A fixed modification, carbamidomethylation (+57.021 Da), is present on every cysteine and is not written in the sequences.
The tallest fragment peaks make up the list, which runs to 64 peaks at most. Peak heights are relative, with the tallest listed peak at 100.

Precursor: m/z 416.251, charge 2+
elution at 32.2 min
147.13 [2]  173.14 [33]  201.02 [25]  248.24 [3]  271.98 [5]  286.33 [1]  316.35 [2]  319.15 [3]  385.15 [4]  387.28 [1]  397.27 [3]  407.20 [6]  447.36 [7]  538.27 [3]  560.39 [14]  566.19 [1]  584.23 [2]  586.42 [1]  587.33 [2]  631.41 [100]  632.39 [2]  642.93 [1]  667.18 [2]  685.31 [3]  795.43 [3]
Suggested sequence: SLALQATK, very strong
Mods: none
Calculated mass: 830.4862 Da
Intensity explained: 92%
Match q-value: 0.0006
Protein's organism: Nephila pilipes
Residues the ladder does not order: S1-L2
Peak labels:
ion	m/z
y6	631.41
a2	173.14
b2	201.02
y5	560.39
y4	447.36
parent-H2O^2+	407.20
b3	271.98
b4	385.15
y3	319.15
b7	685.31
y2	248.24
y6 M+1	632.39
b7-H2O	667.18
b6	584.23
y1	147.13

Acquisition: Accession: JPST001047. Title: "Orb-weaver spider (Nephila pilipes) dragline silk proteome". Organism: Nephila pilipes. Sample details: material: dragline silk. Enzyme: trypsin. The instrument was LTQ Orbitrap. Expect fragment mass errors of up to 0.5 m/z.